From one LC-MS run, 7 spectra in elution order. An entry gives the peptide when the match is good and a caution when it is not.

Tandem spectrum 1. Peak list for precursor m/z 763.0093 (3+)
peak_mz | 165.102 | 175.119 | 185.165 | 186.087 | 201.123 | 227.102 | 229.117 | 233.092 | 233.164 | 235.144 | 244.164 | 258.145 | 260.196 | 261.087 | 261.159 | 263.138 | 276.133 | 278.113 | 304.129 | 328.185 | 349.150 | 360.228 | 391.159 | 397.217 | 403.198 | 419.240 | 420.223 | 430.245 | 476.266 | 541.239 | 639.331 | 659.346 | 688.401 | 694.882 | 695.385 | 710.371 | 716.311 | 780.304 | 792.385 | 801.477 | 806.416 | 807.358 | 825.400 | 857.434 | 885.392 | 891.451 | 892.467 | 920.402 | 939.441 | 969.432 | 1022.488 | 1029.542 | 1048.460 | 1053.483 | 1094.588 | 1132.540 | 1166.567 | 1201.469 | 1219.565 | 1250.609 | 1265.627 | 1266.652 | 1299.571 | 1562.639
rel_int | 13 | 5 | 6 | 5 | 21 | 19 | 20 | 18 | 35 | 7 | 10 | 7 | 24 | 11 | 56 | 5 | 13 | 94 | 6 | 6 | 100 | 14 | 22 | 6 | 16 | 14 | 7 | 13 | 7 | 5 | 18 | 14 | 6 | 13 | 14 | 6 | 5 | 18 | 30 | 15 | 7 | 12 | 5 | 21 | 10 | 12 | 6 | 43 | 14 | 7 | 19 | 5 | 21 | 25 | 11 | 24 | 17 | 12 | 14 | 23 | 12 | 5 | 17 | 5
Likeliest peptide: YNAVPEWQNHYMDYSELK, 99%
Labelled peaks: 349.150 is b3, 278.113 is b2, 920.402 is y14^2, 1053.483 is y17-18^2, 260.196 is y2, 1048.460 is y8, 639.331 is y5, 1299.571 is y10, 807.358 is y12^2, 261.087 is b2-17, 885.392 is y7, 476.266 is y4, 541.239 is internal PEWQ

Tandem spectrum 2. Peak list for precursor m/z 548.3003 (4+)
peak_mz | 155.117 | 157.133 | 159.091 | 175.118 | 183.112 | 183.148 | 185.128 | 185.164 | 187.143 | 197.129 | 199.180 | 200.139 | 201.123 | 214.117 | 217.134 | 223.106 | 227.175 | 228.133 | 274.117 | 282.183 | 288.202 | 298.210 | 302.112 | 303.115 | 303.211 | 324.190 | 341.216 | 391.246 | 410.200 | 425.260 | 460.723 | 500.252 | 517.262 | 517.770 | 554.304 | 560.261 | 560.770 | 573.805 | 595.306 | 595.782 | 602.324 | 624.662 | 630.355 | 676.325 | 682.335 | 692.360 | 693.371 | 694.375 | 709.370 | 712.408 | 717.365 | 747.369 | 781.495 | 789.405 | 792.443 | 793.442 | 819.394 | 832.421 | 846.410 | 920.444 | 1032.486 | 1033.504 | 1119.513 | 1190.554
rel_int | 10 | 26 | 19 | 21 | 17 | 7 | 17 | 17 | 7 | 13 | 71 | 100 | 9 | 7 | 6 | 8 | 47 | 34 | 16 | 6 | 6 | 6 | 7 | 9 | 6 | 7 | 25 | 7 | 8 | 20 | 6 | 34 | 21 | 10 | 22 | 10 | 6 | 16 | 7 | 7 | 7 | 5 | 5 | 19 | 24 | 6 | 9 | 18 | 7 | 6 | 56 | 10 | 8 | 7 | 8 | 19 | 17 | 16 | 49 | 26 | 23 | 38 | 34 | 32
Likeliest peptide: ALKEFEGGVIIITHSAEFTK, 90%
Labelled peaks: 157.133 is a2, 920.444 is y8, 682.335 is y6, 517.262 is y9^2, 819.394 is y7, 185.128 is b2, 573.805 is y10^2, 832.421 is b8, 410.200 is y7^2, 595.306 is y5, 460.723 is y8^2, 630.355 is y11^2

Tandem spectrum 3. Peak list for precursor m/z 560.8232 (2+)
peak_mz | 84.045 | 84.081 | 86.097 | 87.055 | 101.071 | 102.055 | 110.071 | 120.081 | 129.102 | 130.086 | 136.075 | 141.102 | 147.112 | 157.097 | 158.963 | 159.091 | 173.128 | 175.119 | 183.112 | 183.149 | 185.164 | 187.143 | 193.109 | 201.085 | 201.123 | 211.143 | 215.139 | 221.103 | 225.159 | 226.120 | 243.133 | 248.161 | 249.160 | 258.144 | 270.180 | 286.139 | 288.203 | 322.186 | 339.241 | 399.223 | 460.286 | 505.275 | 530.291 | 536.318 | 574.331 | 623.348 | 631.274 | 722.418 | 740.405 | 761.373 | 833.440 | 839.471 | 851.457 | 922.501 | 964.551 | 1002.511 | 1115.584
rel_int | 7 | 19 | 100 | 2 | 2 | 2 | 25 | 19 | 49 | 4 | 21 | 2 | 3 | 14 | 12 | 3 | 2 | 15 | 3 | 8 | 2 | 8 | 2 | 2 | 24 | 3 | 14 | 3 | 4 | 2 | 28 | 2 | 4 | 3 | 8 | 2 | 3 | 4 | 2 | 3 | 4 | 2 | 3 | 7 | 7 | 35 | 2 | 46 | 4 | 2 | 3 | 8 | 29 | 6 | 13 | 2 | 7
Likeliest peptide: GVLEVSTIFR, 99%
Labelled peaks: 86.097 is imm. L/I, 129.102 is a2, 722.418 is y6, 623.348 is y5, 851.457 is y7, 243.133 is internal LE, 120.081 is imm. F, 175.119 is y1, 157.097 is b2, 215.139 is internal TI, 964.551 is y8, 270.180 is b3, 187.143 is internal TI-28, 84.045 is imm. E-18, 536.318 is y4, 322.186 is y2, 399.223 is b4, 102.055 is imm. E

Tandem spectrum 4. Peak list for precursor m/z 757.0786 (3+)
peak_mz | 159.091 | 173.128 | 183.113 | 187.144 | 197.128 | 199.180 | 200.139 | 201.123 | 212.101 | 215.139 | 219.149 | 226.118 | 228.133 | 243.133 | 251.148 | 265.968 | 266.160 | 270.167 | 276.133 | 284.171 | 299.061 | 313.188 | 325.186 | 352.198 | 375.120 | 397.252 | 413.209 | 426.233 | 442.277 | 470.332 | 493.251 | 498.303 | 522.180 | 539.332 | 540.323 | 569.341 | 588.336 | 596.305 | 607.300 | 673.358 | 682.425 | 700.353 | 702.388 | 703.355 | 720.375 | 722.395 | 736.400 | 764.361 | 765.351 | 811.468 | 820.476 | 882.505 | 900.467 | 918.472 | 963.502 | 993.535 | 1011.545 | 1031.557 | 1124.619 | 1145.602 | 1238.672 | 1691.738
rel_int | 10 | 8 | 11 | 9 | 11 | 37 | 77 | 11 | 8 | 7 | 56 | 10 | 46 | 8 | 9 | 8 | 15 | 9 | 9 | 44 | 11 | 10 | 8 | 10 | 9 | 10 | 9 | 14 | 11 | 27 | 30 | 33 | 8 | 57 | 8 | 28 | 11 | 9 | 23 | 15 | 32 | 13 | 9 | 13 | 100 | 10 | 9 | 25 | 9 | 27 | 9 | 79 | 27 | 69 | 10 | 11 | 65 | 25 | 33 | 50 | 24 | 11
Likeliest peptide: NIAGHNIPTLNLEAELATLHK, 99%
Labelled peaks: 720.375 is b7, 882.505 is y8, 200.139 is a2, 918.472 is b9, 1011.545 is y9, 1145.602 is b11, 228.133 is b2, 284.171 is y2, 498.303 is y4, 1124.619 is y10, 682.425 is y6, 493.251 is b5, 569.341 is y5, 811.468 is y7, 900.467 is b9-18, 1031.557 is b10, 1238.672 is y11, 607.300 is b6, 266.160 is y2-18, 426.233 is internal NIPT, 703.355 is b7-17, 993.535 is b19^2, 197.128 is internal TL-18, 397.252 is y3, 352.198 is internal TLH, 251.148 is internal LH, 187.144 is internal TL-28, 325.186 is internal NIP, 243.133 is internal LE, 215.139 is internal TL

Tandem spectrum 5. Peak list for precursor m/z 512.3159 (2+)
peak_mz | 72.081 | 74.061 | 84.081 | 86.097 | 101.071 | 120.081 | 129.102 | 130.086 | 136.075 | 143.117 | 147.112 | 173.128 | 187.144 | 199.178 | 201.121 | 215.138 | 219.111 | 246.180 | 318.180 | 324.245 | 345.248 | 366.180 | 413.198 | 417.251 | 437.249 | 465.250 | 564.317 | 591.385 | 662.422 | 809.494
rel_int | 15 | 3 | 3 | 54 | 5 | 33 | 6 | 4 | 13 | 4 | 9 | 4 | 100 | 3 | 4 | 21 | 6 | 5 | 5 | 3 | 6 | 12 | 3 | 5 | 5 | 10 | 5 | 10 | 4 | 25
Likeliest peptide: TLFAFVVVK, 99%
Labelled peaks: 187.144 is a2, 86.097 is imm. L/I, 120.081 is imm. F, 809.494 is y7, 215.138 is b2, 72.081 is imm. V, 366.180 is internal FAF, 465.250 is internal FAFV, 591.385 is y5, 147.112 is y1, 129.102 is y1-18, 219.111 is internal FA, 345.248 is y3, 318.180 is internal AFV, 246.180 is y2, 417.251 is internal AFVV, 130.086 is y1-17, 662.422 is y6, 84.081 is imm. K-17, 74.061 is a1

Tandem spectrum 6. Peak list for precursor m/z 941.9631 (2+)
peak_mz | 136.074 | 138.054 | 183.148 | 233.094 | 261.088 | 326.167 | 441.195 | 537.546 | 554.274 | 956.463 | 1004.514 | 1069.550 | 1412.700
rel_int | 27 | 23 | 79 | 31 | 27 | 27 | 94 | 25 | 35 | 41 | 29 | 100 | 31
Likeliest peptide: MEPIDDILFEVTDAFK, 45%; or MEPIDDLLFEVTDAFK, 45%
The I/L forms fit the peaks equally well.
Labelled peaks for the first candidate: 1069.550 is y9, 441.195 is internal PIDD, 956.463 is y8, 1412.700 is y12, 233.094 is a2, 261.088 is b2

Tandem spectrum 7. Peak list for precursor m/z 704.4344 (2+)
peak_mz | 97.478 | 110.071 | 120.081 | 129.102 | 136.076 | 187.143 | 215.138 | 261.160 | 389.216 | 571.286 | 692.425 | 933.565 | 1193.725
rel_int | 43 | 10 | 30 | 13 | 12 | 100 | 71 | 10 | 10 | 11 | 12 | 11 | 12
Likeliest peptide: TIIFQILTFIAK, 90%
Labelled peaks: 187.143 is a2, 215.138 is b2, 120.081 is imm. F, 129.102 is y1-18, 692.425 is y6, 1193.725 is y10, 933.565 is y8, 261.160 is internal IF, 389.216 is internal IFQ

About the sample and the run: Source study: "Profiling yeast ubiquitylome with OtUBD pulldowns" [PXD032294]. This sample is of Saccharomyces cerevisiae origin. Sample details: material: whole cell lysate, affinity pulldown eluate; medium: YPD; time: mid-exponential phase. Digest: trypsin. Measured on Q Exactive.